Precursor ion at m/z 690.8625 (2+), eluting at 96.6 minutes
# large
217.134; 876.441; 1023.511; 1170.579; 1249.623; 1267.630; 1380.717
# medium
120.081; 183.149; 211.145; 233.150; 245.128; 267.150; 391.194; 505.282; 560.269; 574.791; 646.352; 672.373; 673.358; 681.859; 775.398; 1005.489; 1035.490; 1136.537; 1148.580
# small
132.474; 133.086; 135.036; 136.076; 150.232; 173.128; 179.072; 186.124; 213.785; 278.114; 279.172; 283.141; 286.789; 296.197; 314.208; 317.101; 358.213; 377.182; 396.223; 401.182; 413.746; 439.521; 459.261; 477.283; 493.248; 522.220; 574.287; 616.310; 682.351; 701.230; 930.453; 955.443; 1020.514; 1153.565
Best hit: LPFFTEREQTL, probability 99%
Chemical formula: C64H97N15O19
Matched intensity: 80%
Cleavages seen: 9 of 10
Protein: Dolichyl pyrophosphate Man9GlcNAc2 alpha-1,3-glucosyltransferase (ALG6, Q9Y672)
Location: 247-257
Taxon: Homo sapiens
Ion assignments: immonium F (120.081), a2 (183.149), b2 (211.145), internal-PF-28 (217.134), y2 (233.150), internal-PF (245.128), b3 (358.213), a4 (477.283), internal-PFFT (493.248), b4 (505.282), b9(2+) (574.791), b10-18(2+) (616.310), y5 (646.352), precursor-18(2+) (681.859), precursor-17(2+) (682.351), y6 (775.398), y7 (876.441), b8 (1020.514), y8 (1023.511), b9 (1148.580), y9 (1170.579), b10 (1249.623), y10 (1267.630), precursor (1380.717)

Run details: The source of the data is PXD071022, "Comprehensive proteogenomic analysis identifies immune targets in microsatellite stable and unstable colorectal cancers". The origin of the sample is Homo sapiens. Experimental condition: material: primary tumor tissue (rectum); clinical group: rectum adenocarcinoma; extract: HLA class I peptides (W6/32 immunoprecipitation). The peptides were not produced by a protease digestion step. The measurements were made on Orbitrap Ascend.